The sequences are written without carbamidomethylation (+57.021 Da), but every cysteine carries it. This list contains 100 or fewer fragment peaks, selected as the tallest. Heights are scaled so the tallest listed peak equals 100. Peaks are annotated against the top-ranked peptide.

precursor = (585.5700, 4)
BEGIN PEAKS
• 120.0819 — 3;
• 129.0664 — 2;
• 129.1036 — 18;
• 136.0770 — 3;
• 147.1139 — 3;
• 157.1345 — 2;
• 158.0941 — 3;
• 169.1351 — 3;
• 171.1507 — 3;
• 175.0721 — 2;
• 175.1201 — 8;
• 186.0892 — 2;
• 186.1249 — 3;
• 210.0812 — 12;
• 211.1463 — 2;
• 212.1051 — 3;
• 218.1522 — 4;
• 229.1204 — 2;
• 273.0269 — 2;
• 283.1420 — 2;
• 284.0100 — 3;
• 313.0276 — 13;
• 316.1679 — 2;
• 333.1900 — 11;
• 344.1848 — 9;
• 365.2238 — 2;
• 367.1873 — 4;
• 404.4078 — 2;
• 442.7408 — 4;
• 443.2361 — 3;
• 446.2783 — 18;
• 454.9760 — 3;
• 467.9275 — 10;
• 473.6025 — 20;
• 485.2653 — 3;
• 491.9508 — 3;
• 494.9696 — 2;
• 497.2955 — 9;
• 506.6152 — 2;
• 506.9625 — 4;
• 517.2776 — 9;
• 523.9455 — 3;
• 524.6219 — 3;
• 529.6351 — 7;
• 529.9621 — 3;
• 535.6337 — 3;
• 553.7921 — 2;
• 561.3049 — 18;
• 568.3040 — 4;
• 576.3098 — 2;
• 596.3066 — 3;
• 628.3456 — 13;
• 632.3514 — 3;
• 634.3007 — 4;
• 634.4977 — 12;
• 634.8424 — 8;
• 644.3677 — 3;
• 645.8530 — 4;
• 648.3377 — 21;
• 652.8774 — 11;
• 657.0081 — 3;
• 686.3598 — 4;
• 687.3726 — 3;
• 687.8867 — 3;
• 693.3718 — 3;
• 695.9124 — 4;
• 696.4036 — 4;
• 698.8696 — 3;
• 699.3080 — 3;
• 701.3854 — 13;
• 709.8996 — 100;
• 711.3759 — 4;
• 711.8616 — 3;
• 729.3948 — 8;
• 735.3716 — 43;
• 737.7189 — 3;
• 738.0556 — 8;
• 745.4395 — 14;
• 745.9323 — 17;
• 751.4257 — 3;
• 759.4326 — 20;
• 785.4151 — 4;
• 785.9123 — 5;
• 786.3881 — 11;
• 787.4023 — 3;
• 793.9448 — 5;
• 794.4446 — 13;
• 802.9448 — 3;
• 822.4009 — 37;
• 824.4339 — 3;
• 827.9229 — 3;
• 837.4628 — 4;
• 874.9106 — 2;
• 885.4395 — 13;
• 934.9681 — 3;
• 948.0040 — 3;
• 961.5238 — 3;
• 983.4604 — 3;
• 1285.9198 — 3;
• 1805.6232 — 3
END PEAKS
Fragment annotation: 175.1201 y1 | 333.1900 y3 | 446.2783 y4 | 561.3049 y5 | 648.3377 y6 | 735.3716 y7 | 822.4009 y8 | 737.7189 y21^3 | 652.8774 b12^2 | 709.8996 b13^2 | 473.6025 b13^3 | 759.4326 b14^2 | 506.6152 b14^3 | 802.9448 b15^2 | 535.6337 b15^3 | 158.0941 y1-17 | 316.1679 y3-17 | 211.1463 b2-17 | 644.3677 b12-17^2 | 701.3854 b13-17^2 | 793.9448 b15-18^2 | 794.4446 b15-17^2 | 837.4628 b16-18^2 | 129.0664 GA internal | 175.0721 SS internal | 186.0892 AN internal | 229.1204 DL internal | 283.1420 PAN internal
Hits: {"KVSMRLHRGAPANVSSSDLTGR": "probable"}
Formula: C96H167N35O31S; Calculated mass: 2338.2288 Da; Precursor error: +9.4 ppm; Precursor neutral mass: 2338.251 Da; Order not shown by the fragments: V2-A12, T20-G21

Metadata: Organism of origin: Homo sapiens. The protein sample was treated with trypsin for digestion. Fragmentation method: HCD.